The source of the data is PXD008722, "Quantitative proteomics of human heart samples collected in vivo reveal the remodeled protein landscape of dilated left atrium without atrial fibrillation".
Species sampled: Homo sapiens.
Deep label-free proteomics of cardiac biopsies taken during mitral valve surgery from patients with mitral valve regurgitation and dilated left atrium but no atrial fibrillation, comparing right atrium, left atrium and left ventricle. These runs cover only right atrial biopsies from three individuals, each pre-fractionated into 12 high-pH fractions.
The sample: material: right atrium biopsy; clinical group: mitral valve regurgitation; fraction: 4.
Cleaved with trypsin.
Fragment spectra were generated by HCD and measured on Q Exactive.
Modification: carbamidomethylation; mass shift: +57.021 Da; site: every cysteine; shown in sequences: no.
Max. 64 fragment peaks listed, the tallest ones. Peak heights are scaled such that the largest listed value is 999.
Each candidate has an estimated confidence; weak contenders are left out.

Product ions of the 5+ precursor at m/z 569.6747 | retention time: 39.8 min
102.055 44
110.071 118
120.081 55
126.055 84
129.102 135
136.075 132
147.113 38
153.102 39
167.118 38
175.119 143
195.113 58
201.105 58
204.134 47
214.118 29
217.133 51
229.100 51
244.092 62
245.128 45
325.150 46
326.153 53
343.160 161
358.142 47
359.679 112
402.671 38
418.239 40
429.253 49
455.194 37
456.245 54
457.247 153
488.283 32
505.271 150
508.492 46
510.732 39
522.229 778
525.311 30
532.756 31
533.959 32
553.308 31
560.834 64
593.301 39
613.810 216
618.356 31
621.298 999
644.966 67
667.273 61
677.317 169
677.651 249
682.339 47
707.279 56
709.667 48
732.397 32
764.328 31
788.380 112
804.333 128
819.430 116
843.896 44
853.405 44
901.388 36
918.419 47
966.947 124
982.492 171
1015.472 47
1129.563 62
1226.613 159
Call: RSYDVPPPPMEPDHPFYSNISKDR
Probability correct: 0.99
Modifications: none
Molecular formula: C127H186N34O39S
Calculated monoisotopic mass: 2843.3337 Da
Cleavages seen: 17 of 23
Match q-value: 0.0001
Neutral mass: 2843.337 Da
Assignments: 102.055 [imm(E)] | 110.071 [imm(H)] | 120.081 [imm(F)] | 136.075 [imm(Y)] | 167.118 [internal PP-CO] | 175.119 [y1] | 195.113 [internal PP] | 201.105 [internal PM-CO] | 217.133 [internal PF-CO] | 229.100 [internal PM] | 245.128 [internal PF] | 326.153 [internal PPM] | 358.142 [internal PME] | 359.679 [b6^2] | 418.239 [y3] | 455.194 [internal PPME] | 505.271 [y4] | 522.229 [b4] | 593.301 [a5] | 613.810 [y10^2] | 618.356 [y5] | 621.298 [b5] | 644.966 [y16^3] | 667.273 [internal PPMEPD] | 677.317 [y17^3] | 677.651 [y17^3 isotope] | 682.339 [y11^2] | 707.279 [internal PMEPDH] | 709.667 [y18^3] | 732.397 [y6] | 788.380 [y13^2] | 819.430 [y7] | 843.896 [y14-H2O^2] | 918.419 [y15^2] | 966.947 [y16^2] | 982.492 [y8] | 1015.472 [y17^2] | 1129.563 [y9] | 1226.613 [y10]